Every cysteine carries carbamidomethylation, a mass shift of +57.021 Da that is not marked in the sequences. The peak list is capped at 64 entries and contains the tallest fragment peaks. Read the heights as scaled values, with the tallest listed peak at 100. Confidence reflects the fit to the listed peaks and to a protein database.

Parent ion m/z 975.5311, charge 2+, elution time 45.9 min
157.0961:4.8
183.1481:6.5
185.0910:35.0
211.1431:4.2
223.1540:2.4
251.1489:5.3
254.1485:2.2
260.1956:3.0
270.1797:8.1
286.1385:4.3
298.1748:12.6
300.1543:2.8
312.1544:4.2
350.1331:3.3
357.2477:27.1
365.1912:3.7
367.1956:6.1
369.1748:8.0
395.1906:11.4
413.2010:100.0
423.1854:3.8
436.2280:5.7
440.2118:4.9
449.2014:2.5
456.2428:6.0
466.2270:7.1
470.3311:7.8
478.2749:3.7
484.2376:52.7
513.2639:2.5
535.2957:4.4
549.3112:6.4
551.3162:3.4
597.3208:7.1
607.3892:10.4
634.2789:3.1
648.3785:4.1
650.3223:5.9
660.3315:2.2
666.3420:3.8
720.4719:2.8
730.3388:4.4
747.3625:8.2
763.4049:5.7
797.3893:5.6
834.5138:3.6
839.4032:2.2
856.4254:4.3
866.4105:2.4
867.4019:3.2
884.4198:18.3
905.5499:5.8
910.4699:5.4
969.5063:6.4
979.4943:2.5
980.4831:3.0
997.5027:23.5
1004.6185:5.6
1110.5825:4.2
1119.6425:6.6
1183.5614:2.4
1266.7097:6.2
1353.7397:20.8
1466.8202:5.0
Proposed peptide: (+26.02)-TGIDAISFDVANIHLPIK
Certainty: probable
Not ruled out: -
Modifications: an acetaldehyde adduct on the N-terminus
Explained intensity: 72%
Order not fixed by the main ion series: T1-G2, I17-K18
Annotated peaks:
y2+ 260.1956
y3+ 357.2477
y4+ 470.3311
y5+ 607.3892
y6+ 720.4719
y7+ 834.5138
y8+ 905.5499
y9+ 1004.6185
y10+ 1119.6425
y11+ 1266.7097
y12+ 1353.7397
y13+ 1466.8202
b2+ 185.0910
b3+ 298.1748
b4+ 413.2010
b5+ 484.2376
b6+ 597.3208
y10-H2O++ 551.3162
b4-H2O+ 395.1906
b5-H2O+ 466.2270
b7-H2O+ 666.3420
a2+ 157.0961
a3+ 270.1797
a5+ 456.2428
internal LP-CO 183.1481
internal LP 211.1431
internal IH-CO 223.1540
internal IH 251.1489
internal GID 286.1385
internal IDA 300.1543
internal SFD 350.1331
internal NIH 365.1912
internal ANIH 436.2280
internal SFDV 449.2014
internal NIHL 478.2749

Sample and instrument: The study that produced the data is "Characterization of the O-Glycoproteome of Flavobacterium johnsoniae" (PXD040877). Organism of origin: Flavobacterium johnsoniae UW101. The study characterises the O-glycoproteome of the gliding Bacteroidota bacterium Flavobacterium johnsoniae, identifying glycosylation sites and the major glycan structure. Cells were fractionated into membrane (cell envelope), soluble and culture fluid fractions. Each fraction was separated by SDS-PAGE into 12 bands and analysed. Sample details: strain: UW101; material: soluble fraction; extract: SDS-PAGE gel bands, trypsin digest. The proteins underwent trypsin digestion. Data were collected on Orbitrap Fusion Lumos.